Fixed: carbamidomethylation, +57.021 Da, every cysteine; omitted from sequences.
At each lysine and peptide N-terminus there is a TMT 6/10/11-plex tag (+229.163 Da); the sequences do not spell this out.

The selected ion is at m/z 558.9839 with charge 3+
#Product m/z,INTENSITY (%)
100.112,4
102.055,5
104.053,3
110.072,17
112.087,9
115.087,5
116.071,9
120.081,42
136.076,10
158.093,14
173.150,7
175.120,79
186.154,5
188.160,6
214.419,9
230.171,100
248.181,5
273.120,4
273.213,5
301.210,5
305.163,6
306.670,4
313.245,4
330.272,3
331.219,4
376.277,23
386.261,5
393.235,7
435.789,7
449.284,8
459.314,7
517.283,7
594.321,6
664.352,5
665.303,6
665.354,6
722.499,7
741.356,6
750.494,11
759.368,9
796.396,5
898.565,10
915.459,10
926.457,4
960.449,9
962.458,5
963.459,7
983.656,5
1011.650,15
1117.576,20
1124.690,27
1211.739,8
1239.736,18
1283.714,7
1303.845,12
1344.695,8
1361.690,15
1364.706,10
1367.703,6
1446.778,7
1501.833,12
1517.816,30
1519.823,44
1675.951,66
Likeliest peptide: YKFLNNFDR
Est. probability: 0.99
Error: +0.2 ppm | Share of listed intensity explained: 38% | Bonds covered: 6 of 8 | Protein match: 1,4-alpha-glucan-branching enzyme (GBE1, Q04446) | Protein's organism: Homo sapiens | Stretches of unproven order: N6-D8
Annotation:
imm R-NH3	112.087
imm F	120.081
imm Y	136.076
y1-NH3	158.093
y1	175.120
whole tag	230.171
y2-NH3	273.120
b1	393.235
b3^2+	449.284
y5	665.303
a2	722.499
b2	750.494
b5	1124.690

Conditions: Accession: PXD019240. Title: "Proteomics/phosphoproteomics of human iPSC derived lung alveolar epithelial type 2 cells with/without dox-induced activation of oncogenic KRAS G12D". The biological material was derived from Homo sapiens. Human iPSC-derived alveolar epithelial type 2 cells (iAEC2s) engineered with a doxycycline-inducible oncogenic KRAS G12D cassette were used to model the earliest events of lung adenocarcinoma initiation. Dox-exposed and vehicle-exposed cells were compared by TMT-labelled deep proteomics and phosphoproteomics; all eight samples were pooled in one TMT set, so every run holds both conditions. Sample details: strain: iPSC line with NKX2-1 GFP and SFTPC tdTomato reporters; material: iPSC-derived alveolar epithelial type 2 cells; genotype: doxycycline-inducible KRAS G12D in AAVS1; extract: whole proteome; tmt mix: doxycycline vs vehicle. The protein sample was treated with trypsin for digestion. MS used: Q Exactive HF-X. Fragment m/z values are singly charged equivalents where a charge could be assigned, and as recorded otherwise.